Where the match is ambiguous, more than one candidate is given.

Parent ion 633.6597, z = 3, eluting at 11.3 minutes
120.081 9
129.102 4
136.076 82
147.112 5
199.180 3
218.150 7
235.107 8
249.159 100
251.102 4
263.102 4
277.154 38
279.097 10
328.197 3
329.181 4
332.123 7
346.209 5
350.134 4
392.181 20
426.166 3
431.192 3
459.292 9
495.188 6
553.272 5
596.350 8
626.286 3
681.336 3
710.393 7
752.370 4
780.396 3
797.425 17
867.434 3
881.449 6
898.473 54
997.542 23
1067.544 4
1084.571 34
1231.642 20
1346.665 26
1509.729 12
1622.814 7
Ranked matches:
* YILYDFSVTSNHLQAK (confidence 0.99)
Modifications: none
Molecular formula: C88H131N21O26
Calculated monoisotopic mass: 1897.9574 Da
Error: -0.1 ppm
Bonds covered: 14 of 15
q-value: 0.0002
Residues the ladder does not order: Y1-I2
Interpreted peaks: {"y1": 147.112, "y2": 218.150, "y3": 346.209, "y4": 459.292, "y5": 596.350, "y6": 710.393, "y7": 797.425, "y8": 898.473, "y9": 997.542, "y10": 1084.571, "y11": 1231.642, "y12": 1346.665, "y13": 1509.729, "y14": 1622.814, "b2": 277.154, "y1-H2O": 129.102, "y3-H2O": 328.197, "y3-NH3": 329.181, "y7-NH3": 780.396, "y8-NH3": 881.449, "y10-NH3": 1067.544, "a2": 249.159, "internal-FS": 235.107, "internal-YD-CO": 251.102, "internal-DF": 263.102, "internal-YD": 279.097, "internal-DFS-H2O": 332.123, "internal-DFS": 350.134, "internal-LYD": 392.181, "internal-YDF": 426.166, "F immonium": 120.081, "Y immonium": 136.076}

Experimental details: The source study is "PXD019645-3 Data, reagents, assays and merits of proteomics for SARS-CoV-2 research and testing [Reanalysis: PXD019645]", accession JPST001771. Conditions of this sample: material: cells. Protein cleavage by trypsin. Run on Orbitrap Fusion Lumos.